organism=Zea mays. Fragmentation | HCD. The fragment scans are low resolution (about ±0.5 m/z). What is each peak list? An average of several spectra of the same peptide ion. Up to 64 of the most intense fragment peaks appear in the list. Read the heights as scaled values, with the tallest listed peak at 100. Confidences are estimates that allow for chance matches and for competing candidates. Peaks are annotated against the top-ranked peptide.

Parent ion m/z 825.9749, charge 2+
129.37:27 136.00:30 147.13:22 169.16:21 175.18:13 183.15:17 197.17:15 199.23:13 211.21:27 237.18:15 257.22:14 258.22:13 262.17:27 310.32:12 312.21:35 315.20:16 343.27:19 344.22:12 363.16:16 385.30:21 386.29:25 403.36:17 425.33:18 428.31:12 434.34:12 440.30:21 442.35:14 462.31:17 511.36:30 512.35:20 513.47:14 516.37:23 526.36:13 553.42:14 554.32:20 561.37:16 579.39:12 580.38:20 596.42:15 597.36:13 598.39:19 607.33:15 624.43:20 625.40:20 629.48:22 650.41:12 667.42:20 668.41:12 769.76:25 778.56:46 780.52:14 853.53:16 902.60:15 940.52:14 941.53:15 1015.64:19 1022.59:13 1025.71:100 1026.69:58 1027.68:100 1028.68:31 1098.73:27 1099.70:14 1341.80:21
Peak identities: 147.13 -> y1+, 183.15 -> a2+, 211.21 -> b2+, 257.22 -> y2-H2O+, 310.32 -> b3+, 385.30 -> y3-H2O+, 386.29 -> y3-NH3+, 403.36 -> y3+, 425.33 -> b4+, 516.37 -> y4+, 553.42 -> b5+, 596.42 -> a6+, 607.33 -> b6-NH3+, 624.43 -> b6+, 629.48 -> y5+, 769.76 -> y14++, 1022.59 -> b10+, 1027.68 -> y9+, 1028.68 -> y9+ isotope, 1098.73 -> y10+, 1099.70 -> y10+ isotope, 1341.80 -> y12+
ID: LPVDQAPTSILIQQK (confidence 99%)
Formula: C74H127N19O23
Explained intensity: 37%
Bond coverage: 10 of 14